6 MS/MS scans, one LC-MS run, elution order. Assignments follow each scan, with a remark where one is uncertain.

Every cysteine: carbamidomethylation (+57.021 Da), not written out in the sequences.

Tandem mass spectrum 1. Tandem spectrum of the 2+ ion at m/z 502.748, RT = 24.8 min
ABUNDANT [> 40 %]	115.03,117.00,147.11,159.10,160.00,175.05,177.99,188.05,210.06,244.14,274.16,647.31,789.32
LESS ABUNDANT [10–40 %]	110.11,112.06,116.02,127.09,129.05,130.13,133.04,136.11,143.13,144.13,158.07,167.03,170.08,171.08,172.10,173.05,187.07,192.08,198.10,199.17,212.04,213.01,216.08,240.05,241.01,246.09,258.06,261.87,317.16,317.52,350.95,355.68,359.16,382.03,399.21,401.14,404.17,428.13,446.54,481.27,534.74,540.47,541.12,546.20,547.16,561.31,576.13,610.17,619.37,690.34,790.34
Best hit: no peptide assigned

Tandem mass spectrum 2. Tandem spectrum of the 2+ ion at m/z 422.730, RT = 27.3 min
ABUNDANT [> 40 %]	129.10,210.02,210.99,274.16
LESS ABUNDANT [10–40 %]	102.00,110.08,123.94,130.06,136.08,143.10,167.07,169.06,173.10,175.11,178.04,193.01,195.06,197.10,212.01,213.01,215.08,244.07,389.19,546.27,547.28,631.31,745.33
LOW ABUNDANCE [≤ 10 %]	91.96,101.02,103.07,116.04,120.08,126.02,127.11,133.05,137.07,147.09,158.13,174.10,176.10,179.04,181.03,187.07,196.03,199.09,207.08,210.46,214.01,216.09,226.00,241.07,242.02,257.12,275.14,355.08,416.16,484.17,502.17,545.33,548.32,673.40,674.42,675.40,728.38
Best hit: VNEIDVR
Certainty: strong
Formula: C35H61N11O13; Explained intensity: 21%; Backbone bonds with an ion: 5 of 6; Residues whose order the peaks leave open: E3-I4
Fragment assignments: 175.11: y1; 274.16: y2; 389.19: y3; 631.31: y5; 745.33: y6; 158.13: y1-NH3; 257.12: y2-NH3; 484.17: y4-H2O; 728.38: y6-NH3; 197.10: b2-NH3

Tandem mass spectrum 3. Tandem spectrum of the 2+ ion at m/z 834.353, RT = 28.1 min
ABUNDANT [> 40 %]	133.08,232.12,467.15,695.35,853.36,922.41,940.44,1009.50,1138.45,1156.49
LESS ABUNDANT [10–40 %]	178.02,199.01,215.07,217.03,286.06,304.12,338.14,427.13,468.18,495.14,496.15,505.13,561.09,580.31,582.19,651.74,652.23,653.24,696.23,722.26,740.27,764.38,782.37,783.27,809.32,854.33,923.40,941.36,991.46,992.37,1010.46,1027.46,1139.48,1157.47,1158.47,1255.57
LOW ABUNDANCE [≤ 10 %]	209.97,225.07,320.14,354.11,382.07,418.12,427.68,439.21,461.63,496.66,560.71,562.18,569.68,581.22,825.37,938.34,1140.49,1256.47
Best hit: no reliable match

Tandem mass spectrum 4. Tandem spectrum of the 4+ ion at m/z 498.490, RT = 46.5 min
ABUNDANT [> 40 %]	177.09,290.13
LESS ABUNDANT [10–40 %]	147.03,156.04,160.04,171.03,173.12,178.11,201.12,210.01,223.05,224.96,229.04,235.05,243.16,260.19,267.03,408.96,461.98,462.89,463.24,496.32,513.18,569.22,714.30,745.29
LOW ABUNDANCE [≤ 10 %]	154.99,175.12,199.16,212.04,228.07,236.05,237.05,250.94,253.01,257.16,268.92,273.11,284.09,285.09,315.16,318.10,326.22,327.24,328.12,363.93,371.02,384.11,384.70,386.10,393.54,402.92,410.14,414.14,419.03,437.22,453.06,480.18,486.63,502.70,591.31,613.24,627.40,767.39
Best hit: none found

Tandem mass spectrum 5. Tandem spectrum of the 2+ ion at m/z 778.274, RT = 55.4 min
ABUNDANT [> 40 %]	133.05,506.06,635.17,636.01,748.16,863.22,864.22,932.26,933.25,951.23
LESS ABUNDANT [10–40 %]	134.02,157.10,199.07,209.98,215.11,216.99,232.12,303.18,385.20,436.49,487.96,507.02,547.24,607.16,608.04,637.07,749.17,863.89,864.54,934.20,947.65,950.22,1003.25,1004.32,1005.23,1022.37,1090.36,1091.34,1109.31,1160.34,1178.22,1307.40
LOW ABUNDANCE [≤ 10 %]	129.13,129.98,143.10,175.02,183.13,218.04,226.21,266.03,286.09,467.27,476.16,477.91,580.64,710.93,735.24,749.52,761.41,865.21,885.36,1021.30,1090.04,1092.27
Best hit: M[Oxidation]DEDGGGGEGGGGECR
Certainty: very weak
Fragment assignments: 175.02: y1; 635.17: y6; 735.24: b8; 157.10: y1-H2O

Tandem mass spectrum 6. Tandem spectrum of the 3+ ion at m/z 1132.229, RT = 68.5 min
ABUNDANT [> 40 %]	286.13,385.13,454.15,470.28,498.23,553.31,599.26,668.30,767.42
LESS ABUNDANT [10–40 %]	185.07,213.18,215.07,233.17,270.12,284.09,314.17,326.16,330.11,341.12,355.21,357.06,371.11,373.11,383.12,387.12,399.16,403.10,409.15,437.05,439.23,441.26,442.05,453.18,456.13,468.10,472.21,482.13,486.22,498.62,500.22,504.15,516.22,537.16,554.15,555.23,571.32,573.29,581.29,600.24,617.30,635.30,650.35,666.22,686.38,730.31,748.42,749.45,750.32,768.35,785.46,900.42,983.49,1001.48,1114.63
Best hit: no reliable match

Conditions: Cleavage enzyme: trypsin. Frag. method: HCD. Fragments were measured at unit resolution, so match them within 0.5 m/z.